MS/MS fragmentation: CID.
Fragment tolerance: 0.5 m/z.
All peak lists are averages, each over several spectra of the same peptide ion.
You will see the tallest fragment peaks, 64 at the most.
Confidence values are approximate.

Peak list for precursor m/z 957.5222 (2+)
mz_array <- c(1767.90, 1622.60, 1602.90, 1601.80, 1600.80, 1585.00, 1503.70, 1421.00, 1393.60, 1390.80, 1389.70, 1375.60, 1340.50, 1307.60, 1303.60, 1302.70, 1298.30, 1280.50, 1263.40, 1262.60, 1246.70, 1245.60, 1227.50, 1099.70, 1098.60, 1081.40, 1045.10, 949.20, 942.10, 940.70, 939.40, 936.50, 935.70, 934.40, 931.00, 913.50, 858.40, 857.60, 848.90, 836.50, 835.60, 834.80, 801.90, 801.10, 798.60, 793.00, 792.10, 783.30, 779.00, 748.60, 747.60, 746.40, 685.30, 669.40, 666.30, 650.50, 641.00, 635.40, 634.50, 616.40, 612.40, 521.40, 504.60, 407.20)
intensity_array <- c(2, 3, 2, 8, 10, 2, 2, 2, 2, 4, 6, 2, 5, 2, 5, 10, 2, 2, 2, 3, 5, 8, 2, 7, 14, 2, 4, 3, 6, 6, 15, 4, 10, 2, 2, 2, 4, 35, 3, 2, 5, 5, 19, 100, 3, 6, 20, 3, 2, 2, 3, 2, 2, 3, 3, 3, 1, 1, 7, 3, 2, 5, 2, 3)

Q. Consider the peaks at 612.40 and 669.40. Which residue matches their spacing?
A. The observed gap, 57.00, agrees with the residue mass of glycine (G), 57.02.

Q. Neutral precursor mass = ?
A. In daltons, 1913.030, from (m/z − 1.00728) × 2.

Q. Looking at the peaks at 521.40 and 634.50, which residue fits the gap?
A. Peak-to-peak difference 113.10; matches leucine or isoleucine (L/I), residue mass 113.08.

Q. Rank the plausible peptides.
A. {"ISLPNSGFYTSLLNLFK": "secure, 99%"}

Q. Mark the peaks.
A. [(801.10, "y14²⁺"), (857.60, "y15²⁺"), (792.10, "y14-H2O²⁺"), (1098.60, "y9"), (935.70, "y8"), (1302.70, "y11"), (1600.80, "y14"), (1245.60, "y10"), (1601.80, "y14 M+1"), (1099.70, "y9 M+1"), (634.50, "y5"), (1389.70, "y12"), (521.40, "y4"), (1303.60, "y11 M+1"), (1246.70, "y10 M+1"), (1390.80, "y12 M+1"), (747.60, "y6"), (1262.60, "b12-H2O"), (407.20, "y3"), (616.40, "y5-H2O"), (669.40, "b7"), (798.60, "b8-H2O"), (1767.90, "b16"), (1503.70, "y13"), (1263.40, "b12-H2O M+1"), (1375.60, "b13-H2O"), (612.40, "b6"), (635.40, "y5 M+1")]

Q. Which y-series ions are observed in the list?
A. y3, y4, y5, y6, y8, y9, y10, y11, y12, y13, y14 and y15.